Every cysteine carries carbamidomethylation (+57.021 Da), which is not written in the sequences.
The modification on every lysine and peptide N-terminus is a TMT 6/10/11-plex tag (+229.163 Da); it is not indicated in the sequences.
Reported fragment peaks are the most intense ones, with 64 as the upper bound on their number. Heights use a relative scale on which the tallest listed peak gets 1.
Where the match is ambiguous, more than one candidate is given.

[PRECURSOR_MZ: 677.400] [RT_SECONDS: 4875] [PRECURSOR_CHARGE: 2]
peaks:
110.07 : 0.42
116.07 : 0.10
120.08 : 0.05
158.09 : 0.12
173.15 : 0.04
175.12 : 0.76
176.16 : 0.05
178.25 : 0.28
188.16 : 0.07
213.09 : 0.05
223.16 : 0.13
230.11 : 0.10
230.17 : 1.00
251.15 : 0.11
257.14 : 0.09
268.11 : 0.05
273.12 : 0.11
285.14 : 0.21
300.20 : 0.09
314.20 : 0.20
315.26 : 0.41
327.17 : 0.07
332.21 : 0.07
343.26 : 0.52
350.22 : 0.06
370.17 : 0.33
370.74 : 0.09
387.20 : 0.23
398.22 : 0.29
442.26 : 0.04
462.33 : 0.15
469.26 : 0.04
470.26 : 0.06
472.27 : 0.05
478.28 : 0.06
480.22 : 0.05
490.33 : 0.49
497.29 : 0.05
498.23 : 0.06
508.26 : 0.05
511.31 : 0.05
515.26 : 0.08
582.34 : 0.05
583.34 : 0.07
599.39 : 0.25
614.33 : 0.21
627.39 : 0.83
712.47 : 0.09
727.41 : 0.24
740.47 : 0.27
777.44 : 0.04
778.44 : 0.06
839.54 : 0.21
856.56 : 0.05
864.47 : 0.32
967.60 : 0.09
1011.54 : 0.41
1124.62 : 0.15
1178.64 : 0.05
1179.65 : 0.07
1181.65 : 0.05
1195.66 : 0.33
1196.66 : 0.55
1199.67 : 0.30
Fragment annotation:
ion	m/z
imm(H)	110.07
imm(F)	120.08
y1-NH3	158.09
y1	175.12
int(PD)	213.09
int(HI-CO)	223.16
cleaved tag	230.17
int(HI)	251.15
int(FH-CO)	257.14
y2-NH3	273.12
int(FH)	285.14
a1	315.26
b1	343.26
int(HIV)	350.22
y3-NH3	370.17
b4^2	370.74
y3	387.20
int(FHI)	398.22
a2	462.33
int(HIVQ)	478.28
b2	490.33
int(FHIV)	497.29
y4-NH3	498.23
y4	515.26
a3	599.39
y5	614.33
b3	627.39
a4	712.47
y6	727.41
b4	740.47
b5	839.54
y7	864.47
b6	967.60
y8	1011.54
Best match: LFHIVQPDR
Estimated confidence: very strong
Mods: only the fixed ones
Formula: C60[13C]4H101N16[15N]O15
Species: Desulfitobacterium hafniense
Measured neutral mass: 1352.785 Da

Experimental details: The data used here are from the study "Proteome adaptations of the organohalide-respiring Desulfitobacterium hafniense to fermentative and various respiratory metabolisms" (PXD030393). Sample source (organism): Desulfitobacterium hafniense DCB-2. Experimental condition: strain: DCB-2; material: cells; extract: OFF-Gel peptide fraction; fraction: 09. Digestion protease: trypsin. The instrument in this experiment was Orbitrap Fusion Lumos; ions were fragmented by HCD.